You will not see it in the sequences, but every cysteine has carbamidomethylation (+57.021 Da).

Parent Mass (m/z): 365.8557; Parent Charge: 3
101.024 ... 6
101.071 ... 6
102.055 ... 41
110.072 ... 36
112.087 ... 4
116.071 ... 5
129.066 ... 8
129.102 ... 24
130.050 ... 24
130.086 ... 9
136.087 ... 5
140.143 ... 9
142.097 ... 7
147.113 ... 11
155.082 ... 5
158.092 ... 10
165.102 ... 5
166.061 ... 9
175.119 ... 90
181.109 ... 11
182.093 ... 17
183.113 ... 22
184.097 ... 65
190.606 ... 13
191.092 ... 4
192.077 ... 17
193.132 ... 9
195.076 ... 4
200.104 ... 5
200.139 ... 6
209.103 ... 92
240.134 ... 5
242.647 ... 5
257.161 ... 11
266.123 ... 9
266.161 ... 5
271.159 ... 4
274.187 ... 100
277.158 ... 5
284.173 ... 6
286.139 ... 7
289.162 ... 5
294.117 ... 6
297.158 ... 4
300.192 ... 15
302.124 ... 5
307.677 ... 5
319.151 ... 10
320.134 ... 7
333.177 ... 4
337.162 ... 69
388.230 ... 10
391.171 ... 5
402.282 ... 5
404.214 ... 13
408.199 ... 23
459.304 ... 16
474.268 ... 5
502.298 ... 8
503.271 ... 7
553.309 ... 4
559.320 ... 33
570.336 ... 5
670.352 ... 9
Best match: AHQAEGK(+100.02)VR
Est. probability: 99%
Other contenders: none
Theoretical neutral mass: 1094.5469 Da
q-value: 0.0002
Protein match: Peroxiredoxin-5, mitochondrial (Prdx5, P99029)
Protein's organism: Mus musculus
Precursor neutral mass: 1094.545 Da
Order not shown by the fragments: A1-H2
Peaks accounted for:
mz,ion
175.12,y1
274.19,y2
502.30,y3
559.32,y4
209.10,b2
337.16,b3
408.20,b4
158.09,y1-NH3
257.16,y2-NH3
670.35,y5-H2O
191.09,b2-H2O
319.15,b3-H2O
320.13,b3-NH3
391.17,b4-NH3
181.11,a2
200.10,internal QA
266.12,internal HQ
286.14,internal GK(+100.02)
101.07,Q immonium
102.06,E immonium
110.07,H immonium
112.09,R-NH3 immonium

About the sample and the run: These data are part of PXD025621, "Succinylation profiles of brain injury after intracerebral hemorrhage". Taxonomy: Mus musculus. Sample details: strain: C57BL/6; material: brain tissue; treatment: sham (saline injection); time: 3 days after surgery; extract: succinyllysine-enriched peptides. Protease for the digest: trypsin. Instrument = Q Exactive HF; fragmentation = HCD.